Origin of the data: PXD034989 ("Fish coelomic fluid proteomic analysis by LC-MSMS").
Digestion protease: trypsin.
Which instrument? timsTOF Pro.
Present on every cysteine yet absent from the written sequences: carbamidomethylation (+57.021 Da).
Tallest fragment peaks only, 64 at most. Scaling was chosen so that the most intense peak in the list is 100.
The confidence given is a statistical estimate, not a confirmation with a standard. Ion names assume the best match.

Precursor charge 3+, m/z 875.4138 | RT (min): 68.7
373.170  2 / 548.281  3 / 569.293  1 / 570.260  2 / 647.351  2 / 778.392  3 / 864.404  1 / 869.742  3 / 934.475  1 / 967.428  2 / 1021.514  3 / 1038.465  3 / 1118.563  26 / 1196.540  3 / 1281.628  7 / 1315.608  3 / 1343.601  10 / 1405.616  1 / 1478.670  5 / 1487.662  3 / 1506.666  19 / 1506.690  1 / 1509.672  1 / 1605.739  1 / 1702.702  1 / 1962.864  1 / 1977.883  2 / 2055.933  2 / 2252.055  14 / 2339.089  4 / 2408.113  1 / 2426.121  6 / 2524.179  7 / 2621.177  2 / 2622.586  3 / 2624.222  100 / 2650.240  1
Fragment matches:
m/z 548.281: y4
m/z 647.351: y5
m/z 778.392: y6
m/z 934.475: y8
m/z 1021.514: y9
m/z 1118.563: y10
m/z 1281.628: y11
m/z 2055.933: y18
m/z 2252.055: y20
m/z 2339.089: y21
m/z 2426.121: y22
m/z 373.170: b4
m/z 569.293: b6
m/z 967.428: b9
m/z 1038.465: b10
m/z 570.260: b11^2
m/z 1196.540: b12
m/z 1343.601: b13
m/z 1506.666: b14
m/z 1977.883: b19
m/z 2408.113: y22-18
m/z 1315.608: a13
m/z 1478.670: a14
m/z 869.742: parent-17^3
m/z 2624.222: parent
Suggested sequence: TPSSPVTCHATGFYPSGVMVSWQK
Confidence: 99%
Mods: only the fixed ones; Chemical formula: C117H174N30O35S2; Calculated mass: 2623.2199 Da; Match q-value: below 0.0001; Order not shown by the fragments: T1-P2, P5-V6, T7-H9, G17-V18, S21-K24